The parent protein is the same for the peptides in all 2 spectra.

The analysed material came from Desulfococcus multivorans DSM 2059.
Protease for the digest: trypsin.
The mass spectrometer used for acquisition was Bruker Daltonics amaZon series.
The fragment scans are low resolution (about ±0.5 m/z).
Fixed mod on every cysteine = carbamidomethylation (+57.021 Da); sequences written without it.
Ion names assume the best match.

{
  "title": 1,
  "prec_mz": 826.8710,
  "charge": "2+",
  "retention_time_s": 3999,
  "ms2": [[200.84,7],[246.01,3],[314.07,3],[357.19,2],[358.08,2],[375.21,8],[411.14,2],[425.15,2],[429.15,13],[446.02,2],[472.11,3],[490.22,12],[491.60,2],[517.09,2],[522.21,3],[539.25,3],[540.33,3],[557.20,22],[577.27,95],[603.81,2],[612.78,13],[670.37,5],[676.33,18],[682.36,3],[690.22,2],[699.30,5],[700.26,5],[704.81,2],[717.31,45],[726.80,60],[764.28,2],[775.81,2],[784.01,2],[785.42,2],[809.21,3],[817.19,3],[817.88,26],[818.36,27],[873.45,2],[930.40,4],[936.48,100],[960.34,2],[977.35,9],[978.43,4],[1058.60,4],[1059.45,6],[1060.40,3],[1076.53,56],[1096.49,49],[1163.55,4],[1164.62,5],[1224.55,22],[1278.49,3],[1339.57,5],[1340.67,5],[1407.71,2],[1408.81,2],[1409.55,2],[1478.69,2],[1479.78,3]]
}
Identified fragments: [(375.21, "y3"), (490.22, "y4"), (577.27, "y5"), (676.33, "y6"), (936.48, "y8"), (1096.49, "y9"), (1224.55, "y10"), (612.78, "y10++"), (1339.57, "y11"), (670.37, "y11++"), (726.80, "y12++"), (314.07, "b3"), (429.15, "b4"), (557.20, "b5"), (717.31, "b6"), (977.35, "b8"), (1076.53, "b9"), (1163.55, "b10"), (1278.49, "b11"), (1407.71, "b12"), (1478.69, "b13"), (357.19, "y3-H2O"), (603.81, "y10-H2O++"), (411.14, "b4-H2O"), (539.25, "b5-H2O"), (699.30, "b6-H2O"), (700.26, "b6-NH3"), (960.34, "b8-NH3"), (1058.60, "b9-H2O"), (1059.45, "b9-NH3"), (817.88, "precursor-H2O++"), (978.43, "b8 M+1"), (1060.40, "b9-NH3 M+1"), (1340.67, "y11 M+1"), (1408.81, "b12 M+1")]
Peptide call: AELDQCPYVSDEAR
Est. probability: 0.99

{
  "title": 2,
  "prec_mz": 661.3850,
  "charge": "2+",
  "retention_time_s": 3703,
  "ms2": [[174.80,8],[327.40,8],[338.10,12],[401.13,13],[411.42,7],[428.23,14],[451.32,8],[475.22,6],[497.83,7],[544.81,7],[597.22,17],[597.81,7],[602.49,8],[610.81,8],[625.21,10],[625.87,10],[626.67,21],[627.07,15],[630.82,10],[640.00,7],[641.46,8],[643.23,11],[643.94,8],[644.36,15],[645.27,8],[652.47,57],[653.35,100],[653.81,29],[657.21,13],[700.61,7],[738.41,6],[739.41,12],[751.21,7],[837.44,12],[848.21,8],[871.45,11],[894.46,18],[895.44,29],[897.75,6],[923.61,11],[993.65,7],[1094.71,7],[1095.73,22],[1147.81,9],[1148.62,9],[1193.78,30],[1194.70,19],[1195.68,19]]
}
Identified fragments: [(338.10, "y2"), (451.32, "y3"), (837.44, "y7"), (894.46, "y8"), (993.65, "y9"), (1094.71, "y10"), (1193.78, "y11"), (597.22, "y11++"), (428.23, "b4"), (871.45, "b9"), (411.42, "b4-NH3"), (652.47, "precursor-H2O++"), (1194.70, "y11 M+1")]
Peptide call: KVTVGGETVLYR
Est. probability: 0.99

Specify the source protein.
CO dehydrogenase/acetyl-CoA synthase delta subunit, TIM barrel (dsmv_0561, S7TGG6).

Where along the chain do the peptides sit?
AELDQCPYVSDEAR (37-50), KVTVGGETVLYR (72-83).

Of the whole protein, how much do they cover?
Residue count: 26 covered of 448 total (6%).